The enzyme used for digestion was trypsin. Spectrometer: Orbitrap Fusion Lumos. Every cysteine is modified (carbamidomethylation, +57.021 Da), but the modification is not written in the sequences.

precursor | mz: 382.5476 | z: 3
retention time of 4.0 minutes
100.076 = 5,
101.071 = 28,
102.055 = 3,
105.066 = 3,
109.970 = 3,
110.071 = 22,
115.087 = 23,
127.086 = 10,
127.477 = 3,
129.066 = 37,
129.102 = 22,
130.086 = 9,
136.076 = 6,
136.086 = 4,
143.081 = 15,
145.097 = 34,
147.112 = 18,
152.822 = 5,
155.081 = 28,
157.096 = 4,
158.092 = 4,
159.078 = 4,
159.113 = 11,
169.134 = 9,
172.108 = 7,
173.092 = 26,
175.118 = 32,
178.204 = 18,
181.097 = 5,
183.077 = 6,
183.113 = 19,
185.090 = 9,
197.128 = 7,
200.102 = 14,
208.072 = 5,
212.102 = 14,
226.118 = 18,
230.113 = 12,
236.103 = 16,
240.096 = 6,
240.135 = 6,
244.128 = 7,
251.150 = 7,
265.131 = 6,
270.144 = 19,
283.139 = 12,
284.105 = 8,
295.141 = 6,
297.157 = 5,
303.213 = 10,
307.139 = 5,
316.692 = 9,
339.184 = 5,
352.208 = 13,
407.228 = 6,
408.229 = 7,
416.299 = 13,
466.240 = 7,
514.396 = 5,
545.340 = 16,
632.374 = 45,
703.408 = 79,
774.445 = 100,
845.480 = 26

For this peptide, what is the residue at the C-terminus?
R = arginine.

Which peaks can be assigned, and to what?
[(101.071, "a2"), (102.055, "Imm-E"), (115.087, "int. AA-CO"), (129.066, "b2"), (143.081, "int. AA"), (145.097, "int. AT-CO"), (155.081, "int. AT-H2O"), (158.092, "y1-NH3"), (159.078, "int. AS"), (172.108, "a3"), (173.092, "int. AT"), (175.118, "y1"), (200.102, "b3"), (212.102, "int. GAT-H2O"), (226.118, "int. ATA-H2O"), (230.113, "int. GAT"), (244.128, "int. ATA"), (283.139, "b4-H2O"), (303.213, "y2"), (316.692, "y5²⁺"), (352.208, "y6²⁺"), (416.299, "y3"), (545.340, "y4"), (632.374, "y5"), (703.408, "y6"), (774.445, "y7"), (845.480, "y8")]

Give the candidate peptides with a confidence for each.
1) AGATAAASEIKR (confident, 99%)

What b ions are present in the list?
b2 and b3.